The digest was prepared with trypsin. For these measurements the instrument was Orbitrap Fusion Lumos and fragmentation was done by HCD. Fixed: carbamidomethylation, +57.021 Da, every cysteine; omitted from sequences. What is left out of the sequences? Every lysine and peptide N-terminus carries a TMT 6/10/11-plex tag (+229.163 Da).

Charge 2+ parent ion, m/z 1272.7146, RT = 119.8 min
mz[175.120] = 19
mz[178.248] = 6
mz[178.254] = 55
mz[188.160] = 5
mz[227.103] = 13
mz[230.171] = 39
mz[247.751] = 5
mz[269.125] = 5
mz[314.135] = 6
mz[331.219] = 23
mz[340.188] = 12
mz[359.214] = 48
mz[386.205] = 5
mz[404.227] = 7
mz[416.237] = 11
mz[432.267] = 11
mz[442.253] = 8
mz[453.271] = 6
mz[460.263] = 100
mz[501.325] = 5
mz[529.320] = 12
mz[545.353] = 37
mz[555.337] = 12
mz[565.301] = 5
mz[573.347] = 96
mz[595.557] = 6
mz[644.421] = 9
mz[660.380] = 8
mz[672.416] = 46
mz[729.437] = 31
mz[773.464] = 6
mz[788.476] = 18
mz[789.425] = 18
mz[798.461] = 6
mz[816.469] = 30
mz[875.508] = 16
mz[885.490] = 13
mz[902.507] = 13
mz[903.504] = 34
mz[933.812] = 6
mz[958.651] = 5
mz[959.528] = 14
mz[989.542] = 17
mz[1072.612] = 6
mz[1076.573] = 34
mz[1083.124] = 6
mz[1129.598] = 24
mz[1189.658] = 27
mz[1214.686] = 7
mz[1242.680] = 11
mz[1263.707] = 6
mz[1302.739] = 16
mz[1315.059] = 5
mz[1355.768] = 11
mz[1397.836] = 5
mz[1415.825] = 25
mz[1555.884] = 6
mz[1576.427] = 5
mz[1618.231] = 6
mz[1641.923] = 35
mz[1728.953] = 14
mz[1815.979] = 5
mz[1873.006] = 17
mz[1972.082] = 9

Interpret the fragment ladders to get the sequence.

For the precursor at m/z 1272.7146 in charge state 2+, the neutral mass is 2543.415 Da.

y series, read from the C-terminus, starting from water plus a proton (19.018):
y1 175.120: +156.102 = R
y3 404.227: +229.107 = a gap (could be Q + T, in either order)
y? 789.425: +385.198 = residues not identified by this step
y? 902.507: +113.082 = L/I
y? 989.542: +87.035 = S
y? 1076.573: +87.031 = S
y? 1189.658: +113.085 = L/I
y? 1302.739: +113.081 = L/I
y? 1415.825: +113.086 = L/I
y? 1641.923: +226.098 = a gap (could be E + P, in either order)
y? 1728.953: +87.030 = S
y? 1815.979: +87.026 = S
y? 1873.006: +57.027 = G
y? 1972.082: +99.076 = V
Interval from the last y ion to the full peptide (MH+): 572.34 = residues not identified by this step

The b-ion series, read from the N-terminus, with a start of 1.007 (one proton):
b1 359.214: +358.207 = E with the terminal +229.16
b2 460.263: +101.049 = T
b3 573.347: +113.084 = L/I
b4 672.416: +99.069 = V
b5 729.437: +57.021 = G
b6 816.469: +87.032 = S
b7 903.504: +87.035 = S
b9 1129.598: +226.094 = a gap (could be E + P, in either order)
b10 1242.680: +113.082 = L/I
b11 1355.768: +113.088 = L/I
b13 1555.884: +200.116 = a gap (could be L/I + S, or T + V, in either order)

Partial sequence: ETLVGSS[226.094]LLLSSL[385.198][229.107]R. I and L are not distinguished.

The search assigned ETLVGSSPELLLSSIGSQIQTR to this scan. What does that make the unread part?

226.094 = PE (calculated 226.095)
385.198 = GSQI (calculated 385.196)
229.107 = QT (calculated 229.106)
Total: 2543.401 Da calculated, 2543.415 Da from the precursor.

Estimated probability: 99%
Marked peaks: {"175.120": "y1", "227.103": "internal PE", "230.171": "whole tag", "314.135": "internal SPE", "331.219": "a1", "340.188": "internal PEL", "359.214": "b1", "386.205": "internal IGSQ", "404.227": "y3", "432.267": "a2", "442.253": "b2-H2O", "453.271": "internal PELL", "460.263": "b2", "545.353": "a3", "555.337": "b3-H2O", "573.347": "b3", "644.421": "a4", "672.416": "b4", "729.437": "b5", "788.476": "a6", "789.425": "y7", "798.461": "b6-H2O", "816.469": "b6", "875.508": "a7", "885.490": "b7-H2O", "902.507": "y8", "903.504": "b7", "989.542": "y9", "1076.573": "y10", "1129.598": "b9", "1189.658": "y11", "1214.686": "a10", "1242.680": "b10", "1263.707": "precursor-H2O 2+", "1302.739": "y12", "1355.768": "b11", "1415.825": "y13", "1555.884": "b13", "1641.923": "y15", "1728.953": "y16", "1815.979": "y17", "1873.006": "y18", "1972.082": "y19"}